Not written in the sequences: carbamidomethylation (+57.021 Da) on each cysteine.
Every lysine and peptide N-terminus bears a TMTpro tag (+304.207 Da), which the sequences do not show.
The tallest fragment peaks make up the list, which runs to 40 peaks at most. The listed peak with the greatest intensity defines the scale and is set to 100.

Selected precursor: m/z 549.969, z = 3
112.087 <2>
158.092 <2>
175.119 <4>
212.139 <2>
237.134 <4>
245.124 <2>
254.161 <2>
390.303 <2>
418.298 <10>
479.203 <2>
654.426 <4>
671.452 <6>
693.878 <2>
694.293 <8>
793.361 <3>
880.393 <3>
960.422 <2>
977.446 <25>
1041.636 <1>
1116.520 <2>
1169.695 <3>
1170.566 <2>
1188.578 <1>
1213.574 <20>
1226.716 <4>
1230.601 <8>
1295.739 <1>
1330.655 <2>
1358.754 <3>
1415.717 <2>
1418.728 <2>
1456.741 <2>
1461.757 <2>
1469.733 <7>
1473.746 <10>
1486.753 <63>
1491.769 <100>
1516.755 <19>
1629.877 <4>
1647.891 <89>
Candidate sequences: {"IPRPSVSQGCSR": "almost certain, 99%"}
Modifications: only the fixed ones; Calculated mass: 1646.8847 Da; Bond coverage: 10 of 11; Residues whose order the peaks leave open: P2-R3
Marked peaks: 112.087 imm. R-NH3; 158.092 y1-NH3; 175.119 y1; 245.124 y2-NH3; 390.303 a1; 418.298 b1; 479.203 y4; 654.426 b3-NH3; 671.452 b3; 693.878 b10 2+; 694.293 y6; 793.361 y7; 880.393 y8; 960.422 y9-NH3; 977.446 y9; 1041.636 b7; 1116.520 y10-NH3; 1169.695 b8; 1213.574 y11-NH3; 1226.716 b9; 1230.601 y11; 1456.741 b11-NH3; 1647.891 p

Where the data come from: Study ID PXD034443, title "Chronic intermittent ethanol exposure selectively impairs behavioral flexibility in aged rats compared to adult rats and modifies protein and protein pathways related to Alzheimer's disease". Sample from Rattus norvegicus. Conditions of this sample: material: hippocampus; time: young adult (8 weeks old at start); tmt mix: ethanol gavage and water gavage rats; fraction: 8. Digestion protease: trypsin. Instrument: Q Exactive HF.